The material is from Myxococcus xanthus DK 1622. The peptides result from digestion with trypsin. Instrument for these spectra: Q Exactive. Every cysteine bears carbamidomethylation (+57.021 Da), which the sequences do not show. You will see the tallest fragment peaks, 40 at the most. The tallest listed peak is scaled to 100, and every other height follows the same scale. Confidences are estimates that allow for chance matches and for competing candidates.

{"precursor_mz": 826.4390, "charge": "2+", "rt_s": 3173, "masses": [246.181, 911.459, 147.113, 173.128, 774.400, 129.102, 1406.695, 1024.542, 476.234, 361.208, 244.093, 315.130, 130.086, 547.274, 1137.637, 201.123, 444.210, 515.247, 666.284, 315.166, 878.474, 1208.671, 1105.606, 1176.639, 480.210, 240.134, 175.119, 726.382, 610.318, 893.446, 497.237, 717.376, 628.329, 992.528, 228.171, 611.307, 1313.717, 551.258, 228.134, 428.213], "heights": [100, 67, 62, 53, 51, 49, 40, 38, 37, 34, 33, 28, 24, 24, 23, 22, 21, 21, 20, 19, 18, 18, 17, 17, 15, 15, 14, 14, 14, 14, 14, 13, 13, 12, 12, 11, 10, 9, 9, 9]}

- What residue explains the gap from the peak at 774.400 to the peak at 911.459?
  gap=137.059; residue=histidine (H); residue mass=137.059

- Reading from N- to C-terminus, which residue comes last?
  Lysine, K.

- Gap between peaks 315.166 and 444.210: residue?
  With a residue mass of 129.043, glutamate (E) matches the gap of 129.044.

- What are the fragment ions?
  246.181 y2, 911.459 y9, 147.113 y1, 173.128 a2, 774.400 y8, 129.102 y1-H2O, 1406.695 b14, 1024.542 y10, 476.234 y4, 361.208 y3, 244.093 int. NE, 315.130 int. NEA, 130.086 y1-NH3, 547.274 y5, 1137.637 y11, 201.123 b2, 444.210 b4, 515.247 b5, 315.166 b3, 878.474 b8, 1208.671 y12, 1105.606 b11, 1176.639 b12, 726.382 y14++, 610.318 b6-H2O, 893.446 y9-H2O, 497.237 b5-H2O, 717.376 y7, 628.329 b6, 228.171 y2-H2O, 611.307 b6-NH3, 228.134 int. LN, 428.213 int. LNEA

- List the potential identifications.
  SLNEALLHGGIAN(deam)DVK - very strong, 99%

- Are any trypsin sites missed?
  No.